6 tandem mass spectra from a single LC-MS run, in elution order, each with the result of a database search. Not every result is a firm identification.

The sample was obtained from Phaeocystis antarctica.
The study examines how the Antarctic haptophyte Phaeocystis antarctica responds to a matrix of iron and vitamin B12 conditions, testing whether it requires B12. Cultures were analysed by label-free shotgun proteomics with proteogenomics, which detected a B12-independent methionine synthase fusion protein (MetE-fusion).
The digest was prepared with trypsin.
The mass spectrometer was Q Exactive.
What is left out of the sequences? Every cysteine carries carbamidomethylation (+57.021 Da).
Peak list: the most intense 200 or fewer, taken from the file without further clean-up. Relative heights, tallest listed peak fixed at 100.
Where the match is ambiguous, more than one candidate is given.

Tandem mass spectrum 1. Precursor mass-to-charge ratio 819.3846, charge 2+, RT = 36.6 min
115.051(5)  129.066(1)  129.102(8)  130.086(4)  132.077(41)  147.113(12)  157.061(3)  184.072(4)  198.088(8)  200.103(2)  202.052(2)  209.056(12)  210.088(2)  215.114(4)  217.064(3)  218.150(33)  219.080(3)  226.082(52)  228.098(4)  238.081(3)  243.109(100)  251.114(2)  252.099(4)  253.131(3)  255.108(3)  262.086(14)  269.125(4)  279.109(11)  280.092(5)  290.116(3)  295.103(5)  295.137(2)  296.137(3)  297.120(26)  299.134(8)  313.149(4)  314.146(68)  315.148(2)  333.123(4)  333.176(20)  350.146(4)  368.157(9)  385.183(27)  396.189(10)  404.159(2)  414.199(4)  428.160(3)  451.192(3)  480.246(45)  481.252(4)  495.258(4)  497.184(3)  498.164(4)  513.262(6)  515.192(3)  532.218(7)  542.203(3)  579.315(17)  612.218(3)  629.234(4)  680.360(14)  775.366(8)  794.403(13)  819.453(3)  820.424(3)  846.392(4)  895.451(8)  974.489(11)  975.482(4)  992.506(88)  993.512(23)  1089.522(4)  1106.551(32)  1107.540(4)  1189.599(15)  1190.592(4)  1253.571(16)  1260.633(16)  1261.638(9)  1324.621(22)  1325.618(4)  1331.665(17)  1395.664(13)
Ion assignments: none made
Proposed peptide: unidentified

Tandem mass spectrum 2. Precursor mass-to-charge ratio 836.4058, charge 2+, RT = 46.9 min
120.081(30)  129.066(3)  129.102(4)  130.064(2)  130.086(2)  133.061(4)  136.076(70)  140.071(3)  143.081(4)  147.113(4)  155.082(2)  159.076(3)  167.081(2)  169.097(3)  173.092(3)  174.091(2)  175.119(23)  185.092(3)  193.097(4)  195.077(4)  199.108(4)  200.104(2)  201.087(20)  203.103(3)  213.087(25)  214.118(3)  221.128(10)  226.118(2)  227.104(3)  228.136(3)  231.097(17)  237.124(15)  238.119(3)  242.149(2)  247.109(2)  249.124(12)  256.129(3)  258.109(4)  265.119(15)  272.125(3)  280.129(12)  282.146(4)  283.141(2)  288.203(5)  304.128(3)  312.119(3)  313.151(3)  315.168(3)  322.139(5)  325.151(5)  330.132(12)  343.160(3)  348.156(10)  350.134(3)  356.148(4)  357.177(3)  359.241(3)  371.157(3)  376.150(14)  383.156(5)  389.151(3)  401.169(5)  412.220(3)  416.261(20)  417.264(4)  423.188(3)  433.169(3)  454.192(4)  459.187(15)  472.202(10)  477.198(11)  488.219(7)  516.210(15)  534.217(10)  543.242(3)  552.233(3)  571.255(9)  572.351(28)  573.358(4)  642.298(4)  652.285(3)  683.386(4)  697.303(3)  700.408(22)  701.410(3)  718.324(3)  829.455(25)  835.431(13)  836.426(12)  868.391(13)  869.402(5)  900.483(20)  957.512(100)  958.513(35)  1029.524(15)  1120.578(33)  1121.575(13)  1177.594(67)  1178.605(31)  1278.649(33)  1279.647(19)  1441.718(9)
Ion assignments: none made
Proposed peptide: no peptide assigned

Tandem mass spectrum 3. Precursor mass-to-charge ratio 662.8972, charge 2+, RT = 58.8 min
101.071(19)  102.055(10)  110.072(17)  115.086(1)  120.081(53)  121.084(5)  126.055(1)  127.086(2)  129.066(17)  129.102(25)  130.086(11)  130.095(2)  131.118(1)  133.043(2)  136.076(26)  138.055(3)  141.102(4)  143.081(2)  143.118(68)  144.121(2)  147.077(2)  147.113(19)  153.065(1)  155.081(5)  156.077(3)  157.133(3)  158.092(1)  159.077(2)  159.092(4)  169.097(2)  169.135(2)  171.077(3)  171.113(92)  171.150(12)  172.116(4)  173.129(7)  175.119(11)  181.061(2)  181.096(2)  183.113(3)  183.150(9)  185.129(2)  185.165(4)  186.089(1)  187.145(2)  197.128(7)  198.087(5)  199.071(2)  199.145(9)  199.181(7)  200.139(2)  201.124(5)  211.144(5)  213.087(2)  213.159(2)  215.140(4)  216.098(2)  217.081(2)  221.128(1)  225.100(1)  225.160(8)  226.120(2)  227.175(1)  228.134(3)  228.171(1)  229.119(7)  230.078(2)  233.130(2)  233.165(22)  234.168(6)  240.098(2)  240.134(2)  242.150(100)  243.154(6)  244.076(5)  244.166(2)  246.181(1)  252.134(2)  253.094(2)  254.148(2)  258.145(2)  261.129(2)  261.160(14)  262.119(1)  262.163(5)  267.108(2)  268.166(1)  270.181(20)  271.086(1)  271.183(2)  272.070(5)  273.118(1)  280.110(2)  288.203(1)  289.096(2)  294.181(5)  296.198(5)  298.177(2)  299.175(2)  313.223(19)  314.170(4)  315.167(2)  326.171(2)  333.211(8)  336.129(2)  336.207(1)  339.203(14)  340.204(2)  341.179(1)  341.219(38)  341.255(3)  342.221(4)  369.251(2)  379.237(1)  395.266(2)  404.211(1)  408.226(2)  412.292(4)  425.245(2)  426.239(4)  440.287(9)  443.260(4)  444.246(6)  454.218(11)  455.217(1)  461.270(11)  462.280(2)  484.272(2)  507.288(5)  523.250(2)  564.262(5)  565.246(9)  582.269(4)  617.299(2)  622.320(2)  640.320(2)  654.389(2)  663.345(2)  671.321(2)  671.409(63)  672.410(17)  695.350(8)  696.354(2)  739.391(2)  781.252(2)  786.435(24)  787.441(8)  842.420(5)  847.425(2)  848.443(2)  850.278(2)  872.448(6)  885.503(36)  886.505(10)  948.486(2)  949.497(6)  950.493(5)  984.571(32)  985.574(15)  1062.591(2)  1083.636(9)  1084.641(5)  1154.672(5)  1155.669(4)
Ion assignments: none made
Proposed peptide: no confident match

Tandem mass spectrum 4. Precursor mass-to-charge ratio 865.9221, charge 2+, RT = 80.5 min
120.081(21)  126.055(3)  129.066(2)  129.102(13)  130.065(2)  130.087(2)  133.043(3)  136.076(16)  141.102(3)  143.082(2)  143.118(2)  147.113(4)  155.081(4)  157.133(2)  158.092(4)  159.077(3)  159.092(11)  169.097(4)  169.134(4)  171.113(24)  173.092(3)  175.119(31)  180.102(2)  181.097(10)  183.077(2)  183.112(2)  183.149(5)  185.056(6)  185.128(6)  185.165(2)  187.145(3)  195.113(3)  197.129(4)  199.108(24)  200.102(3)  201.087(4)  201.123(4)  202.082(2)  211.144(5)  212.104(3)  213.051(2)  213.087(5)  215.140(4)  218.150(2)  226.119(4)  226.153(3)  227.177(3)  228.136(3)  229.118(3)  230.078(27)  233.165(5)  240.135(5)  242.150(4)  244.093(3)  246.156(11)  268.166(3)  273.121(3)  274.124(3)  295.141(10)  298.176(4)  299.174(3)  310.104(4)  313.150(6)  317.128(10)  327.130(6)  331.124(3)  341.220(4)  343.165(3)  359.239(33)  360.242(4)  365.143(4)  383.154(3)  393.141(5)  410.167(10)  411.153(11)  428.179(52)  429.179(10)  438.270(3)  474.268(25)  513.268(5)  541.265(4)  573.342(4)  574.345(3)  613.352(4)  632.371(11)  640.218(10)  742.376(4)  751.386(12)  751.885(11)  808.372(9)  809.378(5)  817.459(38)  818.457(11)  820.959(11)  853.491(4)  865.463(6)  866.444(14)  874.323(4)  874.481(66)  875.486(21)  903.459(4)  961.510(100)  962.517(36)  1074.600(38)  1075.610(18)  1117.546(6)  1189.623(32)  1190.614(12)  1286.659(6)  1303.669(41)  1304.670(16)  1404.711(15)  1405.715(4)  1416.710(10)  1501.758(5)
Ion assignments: none made
Proposed peptide: no confident match

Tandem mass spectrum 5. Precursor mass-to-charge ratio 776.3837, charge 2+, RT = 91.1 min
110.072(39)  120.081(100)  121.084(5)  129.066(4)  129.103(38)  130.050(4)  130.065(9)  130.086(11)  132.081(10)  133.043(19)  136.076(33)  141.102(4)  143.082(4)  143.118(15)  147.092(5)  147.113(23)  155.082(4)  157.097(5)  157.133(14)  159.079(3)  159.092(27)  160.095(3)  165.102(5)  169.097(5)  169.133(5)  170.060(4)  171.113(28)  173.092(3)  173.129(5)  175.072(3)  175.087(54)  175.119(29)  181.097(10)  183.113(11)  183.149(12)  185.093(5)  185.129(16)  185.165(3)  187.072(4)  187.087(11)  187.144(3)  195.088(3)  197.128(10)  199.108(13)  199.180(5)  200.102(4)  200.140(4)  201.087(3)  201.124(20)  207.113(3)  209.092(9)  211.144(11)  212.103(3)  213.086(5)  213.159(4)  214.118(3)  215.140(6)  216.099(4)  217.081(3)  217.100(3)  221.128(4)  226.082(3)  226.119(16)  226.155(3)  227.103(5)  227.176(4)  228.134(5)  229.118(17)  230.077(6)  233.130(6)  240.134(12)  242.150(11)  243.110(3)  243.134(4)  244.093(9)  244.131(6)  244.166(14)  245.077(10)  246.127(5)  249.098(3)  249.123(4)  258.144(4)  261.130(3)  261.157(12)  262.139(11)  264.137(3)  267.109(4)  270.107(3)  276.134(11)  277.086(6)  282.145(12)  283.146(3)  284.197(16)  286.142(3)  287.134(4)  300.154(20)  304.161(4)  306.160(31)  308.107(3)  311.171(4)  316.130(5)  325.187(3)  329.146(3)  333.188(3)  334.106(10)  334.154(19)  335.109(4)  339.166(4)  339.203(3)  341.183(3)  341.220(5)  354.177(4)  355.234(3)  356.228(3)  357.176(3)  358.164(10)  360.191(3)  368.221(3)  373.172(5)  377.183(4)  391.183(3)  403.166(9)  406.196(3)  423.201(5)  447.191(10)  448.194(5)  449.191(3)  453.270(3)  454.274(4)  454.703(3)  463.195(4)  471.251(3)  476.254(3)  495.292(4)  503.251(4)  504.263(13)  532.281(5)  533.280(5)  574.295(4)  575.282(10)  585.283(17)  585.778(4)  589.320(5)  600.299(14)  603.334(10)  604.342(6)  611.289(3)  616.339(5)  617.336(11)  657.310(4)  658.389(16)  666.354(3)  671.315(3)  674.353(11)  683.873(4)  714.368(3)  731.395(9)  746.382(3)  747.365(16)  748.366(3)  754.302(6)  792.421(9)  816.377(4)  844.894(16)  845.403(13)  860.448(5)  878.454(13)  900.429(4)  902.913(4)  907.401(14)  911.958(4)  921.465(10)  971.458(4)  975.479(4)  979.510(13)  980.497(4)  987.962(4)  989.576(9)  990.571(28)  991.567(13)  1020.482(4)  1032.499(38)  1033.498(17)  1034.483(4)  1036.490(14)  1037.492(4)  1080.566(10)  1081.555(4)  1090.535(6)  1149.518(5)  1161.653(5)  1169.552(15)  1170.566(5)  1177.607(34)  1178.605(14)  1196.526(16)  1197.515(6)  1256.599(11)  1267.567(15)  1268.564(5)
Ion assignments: none made
Proposed peptide: not identified
Several fragments fit a peptide of similar m/z: NKIDEFCLEPTTFQVLEDK (3+), giving y1 147.113, y2 262.139, b3 356.228, y3 391.183, y4 504.263, b5 600.299, y5 603.334, y6 731.395, b6 747.365, b7 907.401, y8 979.510, b8 1020.482, b9 1149.518, y10 1177.607

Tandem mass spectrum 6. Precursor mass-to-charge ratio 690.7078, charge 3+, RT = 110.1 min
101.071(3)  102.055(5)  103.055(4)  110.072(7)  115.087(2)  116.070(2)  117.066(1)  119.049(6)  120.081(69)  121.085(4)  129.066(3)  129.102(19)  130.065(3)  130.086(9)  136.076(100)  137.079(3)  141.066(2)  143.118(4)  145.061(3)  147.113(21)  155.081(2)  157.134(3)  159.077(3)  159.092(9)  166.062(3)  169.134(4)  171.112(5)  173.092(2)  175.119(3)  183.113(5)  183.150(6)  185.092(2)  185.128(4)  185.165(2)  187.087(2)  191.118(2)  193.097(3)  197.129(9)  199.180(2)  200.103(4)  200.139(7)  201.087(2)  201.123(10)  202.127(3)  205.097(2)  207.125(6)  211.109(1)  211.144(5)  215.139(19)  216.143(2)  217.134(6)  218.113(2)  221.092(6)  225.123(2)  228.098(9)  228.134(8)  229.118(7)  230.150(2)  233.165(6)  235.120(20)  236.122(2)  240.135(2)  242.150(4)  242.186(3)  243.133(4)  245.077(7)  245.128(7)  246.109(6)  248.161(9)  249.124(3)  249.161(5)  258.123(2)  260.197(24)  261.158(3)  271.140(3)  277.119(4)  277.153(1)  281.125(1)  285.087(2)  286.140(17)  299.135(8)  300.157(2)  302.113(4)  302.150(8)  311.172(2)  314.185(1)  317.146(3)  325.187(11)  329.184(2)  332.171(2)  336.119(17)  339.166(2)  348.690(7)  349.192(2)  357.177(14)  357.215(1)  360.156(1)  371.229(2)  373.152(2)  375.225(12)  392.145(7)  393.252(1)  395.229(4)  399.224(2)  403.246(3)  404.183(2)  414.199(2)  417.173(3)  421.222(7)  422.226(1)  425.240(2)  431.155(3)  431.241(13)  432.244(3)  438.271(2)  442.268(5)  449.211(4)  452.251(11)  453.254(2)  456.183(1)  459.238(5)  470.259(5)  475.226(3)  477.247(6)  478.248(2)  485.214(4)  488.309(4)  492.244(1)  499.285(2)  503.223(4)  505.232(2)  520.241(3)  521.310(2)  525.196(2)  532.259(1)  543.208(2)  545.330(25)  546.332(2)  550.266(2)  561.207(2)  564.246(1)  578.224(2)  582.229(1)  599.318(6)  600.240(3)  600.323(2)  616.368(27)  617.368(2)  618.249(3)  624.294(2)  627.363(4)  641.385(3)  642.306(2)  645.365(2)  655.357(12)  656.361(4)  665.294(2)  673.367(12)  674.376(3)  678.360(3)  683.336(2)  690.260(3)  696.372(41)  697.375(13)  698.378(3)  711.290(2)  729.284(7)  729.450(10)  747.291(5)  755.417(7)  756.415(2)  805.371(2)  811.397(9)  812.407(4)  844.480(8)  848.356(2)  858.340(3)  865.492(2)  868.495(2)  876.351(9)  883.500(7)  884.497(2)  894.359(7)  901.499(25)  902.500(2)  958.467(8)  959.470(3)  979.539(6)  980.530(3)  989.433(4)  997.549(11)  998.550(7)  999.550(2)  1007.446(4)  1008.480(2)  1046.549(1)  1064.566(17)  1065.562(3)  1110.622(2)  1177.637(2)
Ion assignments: none made
Proposed peptide: unknown
Several fragments fit a peptide of similar m/z: SGTAWDEFIYGDLAGLDLK (3+), giving b2 145.061, y1 147.113, b3 246.109, y2 260.197, b4 317.146, y3 375.225, y4 488.309, b5 503.223, y5 545.330, y6 616.368, b6 618.249, y7 729.450, b7 747.291, y8 844.480, b8 894.359, y9 901.499, b9 1007.446, y10 1064.566